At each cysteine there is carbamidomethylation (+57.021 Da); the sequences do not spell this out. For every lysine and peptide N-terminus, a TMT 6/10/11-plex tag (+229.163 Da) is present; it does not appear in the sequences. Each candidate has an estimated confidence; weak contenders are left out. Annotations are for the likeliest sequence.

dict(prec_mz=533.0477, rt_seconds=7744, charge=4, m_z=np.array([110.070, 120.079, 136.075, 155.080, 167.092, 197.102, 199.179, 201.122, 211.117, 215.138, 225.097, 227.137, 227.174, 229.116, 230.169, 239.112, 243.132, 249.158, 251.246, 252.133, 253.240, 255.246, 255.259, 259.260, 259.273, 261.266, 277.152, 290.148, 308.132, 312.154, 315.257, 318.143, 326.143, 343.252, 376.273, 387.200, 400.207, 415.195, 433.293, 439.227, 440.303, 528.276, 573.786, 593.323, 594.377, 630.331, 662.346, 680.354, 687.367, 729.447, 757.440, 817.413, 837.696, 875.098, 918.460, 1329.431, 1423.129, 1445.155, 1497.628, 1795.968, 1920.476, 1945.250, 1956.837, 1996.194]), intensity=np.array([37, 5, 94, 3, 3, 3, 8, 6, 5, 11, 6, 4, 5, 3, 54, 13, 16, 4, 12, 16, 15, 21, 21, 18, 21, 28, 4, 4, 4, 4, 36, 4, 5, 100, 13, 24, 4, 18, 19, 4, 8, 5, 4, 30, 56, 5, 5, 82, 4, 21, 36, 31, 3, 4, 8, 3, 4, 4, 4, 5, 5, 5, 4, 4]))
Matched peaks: 376.273 -> y1; 433.293 -> y2; 593.323 -> y3; 680.354 -> y4; 817.413 -> y5; 918.460 -> y6; 573.786 -> y8 2+; 630.331 -> y9 2+; 343.252 -> b1; 440.303 -> b2; 594.377 -> b4; 757.440 -> b5; 662.346 -> y4-H2O; 400.207 -> y5-H2O 2+; 315.257 -> a1; 729.447 -> a5; 155.080 -> internal-PG; 197.102 -> internal-HS-CO; 199.179 -> internal-LL-CO; 201.122 -> internal-VT; 211.117 -> internal-TH-CO; 215.138 -> internal-LE-CO; 225.097 -> internal-HS; 227.174 -> internal-LL; 229.116 -> internal-EV; 239.112 -> internal-TH; 243.132 -> internal-LE; 249.158 -> internal-YL-CO; 252.133 -> internal-PPG; 277.152 -> internal-YL; 308.132 -> internal-THS-H2O; 318.143 -> internal-PGY; 326.143 -> internal-THS; 415.195 -> internal-PPGY; 528.276 -> internal-PPGYL; 110.070 -> imm(H); 136.075 -> imm(Y); 230.169 -> tag ion
Match: IPPGYLLEVTHSCGK, 0.99
Modifications: only the fixed ones | Elemental formula: C91[13C]8H159N21[15N]2O26S | Error: -6.5 ppm | Intensity explained: 77% | Bond coverage: 12 of 14 | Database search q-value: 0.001 | From protein: Uncharacterized protein (MGAL_10B080248, A0A8B6FPM8) | Position in protein: 19-33 | Protein's organism: Mytilus galloprovincialis | Termini: one end was not made by the enzyme | Order taken from the database: P3-G4, E8-V9

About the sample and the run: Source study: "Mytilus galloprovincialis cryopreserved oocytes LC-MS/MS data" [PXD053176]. The sample comes from Mytilus galloprovincialis. Experimental condition: material: oocytes; multiplexed conditions: seawater control, DMSO 1.5 M, ethylene glycol 1.5 M, each cryoprotectant with flash freezing or monitored slow freezing; fraction: 7. Digestion enzyme: trypsin. These spectra were measured on LTQ Orbitrap Elite.